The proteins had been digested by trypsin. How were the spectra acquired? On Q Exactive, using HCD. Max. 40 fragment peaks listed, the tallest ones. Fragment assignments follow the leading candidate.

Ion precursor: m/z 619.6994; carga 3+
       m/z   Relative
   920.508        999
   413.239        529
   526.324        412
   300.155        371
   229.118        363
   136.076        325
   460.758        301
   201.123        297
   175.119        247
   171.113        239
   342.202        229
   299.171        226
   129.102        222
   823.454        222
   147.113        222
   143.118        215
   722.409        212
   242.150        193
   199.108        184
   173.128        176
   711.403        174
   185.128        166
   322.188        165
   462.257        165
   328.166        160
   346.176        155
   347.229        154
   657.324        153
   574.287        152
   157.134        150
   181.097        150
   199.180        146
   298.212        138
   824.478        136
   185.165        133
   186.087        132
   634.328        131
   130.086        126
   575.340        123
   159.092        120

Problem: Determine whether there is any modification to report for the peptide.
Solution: None.

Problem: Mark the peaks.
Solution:
- y8, 920.508
- b4, 413.239
- b5, 526.324
- int. DLA, 300.155
- b2, 229.118
- y8++, 460.758
- a2, 201.123
- int. GI, 171.113
- b3, 342.202
- int. IQG, 299.171
- y1-H2O, 129.102
- y7, 823.454
- y1, 147.113
- int. GI-CO, 143.118
- y6, 722.409
- int. IQ, 242.150
- int. PT, 199.108
- int. LA, 185.128
- y4, 462.257
- int. PTF-H2O, 328.166
- int. PTF, 346.176
- y3, 347.229
- int. PTFID, 574.287
- int. LA-CO, 157.134
- int. PT-H2O, 181.097
- int. LAL, 298.212
- int. QG, 186.087
- y1-NH3, 130.086
- y5, 575.340

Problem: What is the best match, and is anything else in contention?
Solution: IDLALIQGIPTFIDTVK
Chance of being right: 0.99

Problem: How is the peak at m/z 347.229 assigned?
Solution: m/z 347.229 is labelled y3, which refers to the last 3 residues (TVK), charge 1+.

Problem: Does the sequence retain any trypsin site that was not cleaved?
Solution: None.

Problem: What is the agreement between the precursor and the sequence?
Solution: From the calculated m/z, 619.6959, an error of +5.6 ppm follows.